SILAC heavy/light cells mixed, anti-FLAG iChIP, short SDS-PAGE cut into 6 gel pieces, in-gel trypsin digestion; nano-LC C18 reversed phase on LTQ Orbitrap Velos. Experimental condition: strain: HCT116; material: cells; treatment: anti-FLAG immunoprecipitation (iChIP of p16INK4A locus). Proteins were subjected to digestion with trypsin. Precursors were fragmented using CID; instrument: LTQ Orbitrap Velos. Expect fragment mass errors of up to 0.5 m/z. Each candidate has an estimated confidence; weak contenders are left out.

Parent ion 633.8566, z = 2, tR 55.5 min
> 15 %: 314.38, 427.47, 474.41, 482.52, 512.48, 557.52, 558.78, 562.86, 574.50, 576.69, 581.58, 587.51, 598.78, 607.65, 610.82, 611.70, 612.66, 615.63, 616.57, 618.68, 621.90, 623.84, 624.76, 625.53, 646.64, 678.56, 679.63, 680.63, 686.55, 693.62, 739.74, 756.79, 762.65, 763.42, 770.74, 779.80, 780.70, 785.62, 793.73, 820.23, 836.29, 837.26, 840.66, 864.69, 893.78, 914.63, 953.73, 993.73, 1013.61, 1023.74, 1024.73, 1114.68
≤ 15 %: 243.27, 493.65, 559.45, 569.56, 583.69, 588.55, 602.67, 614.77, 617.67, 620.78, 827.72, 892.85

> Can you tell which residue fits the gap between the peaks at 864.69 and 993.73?
Subtraction gives 129.04, which matches the residue mass of glutamate (E) (129.04).

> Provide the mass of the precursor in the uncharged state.
Computed: 1265.699 Da. Method: (m/z − 1.00728) × 2.

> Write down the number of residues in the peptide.
Its length is 12 residues.

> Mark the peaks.
y4: 482.52
y5 +V: 581.58
y6 +V: 680.63
y7 +L: 793.73
y8 +A: 864.69
y9 +E: 993.73
y11^2 +AM: 598.78
b5: 474.41
b6 +L: 587.51
b7 +V: 686.55
b8 +V: 785.62
b9 +E: 914.63
b10 +V: 1013.61
b11 +T: 1114.68
a6: 559.45
prec-H2O^2: 624.76
b6 13C: 588.55

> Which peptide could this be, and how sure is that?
{"AAMEALVVEVTK(+6)": "secure, 99%"}

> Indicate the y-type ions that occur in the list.
y4, y5, y6, y7, y8, y9 and y11.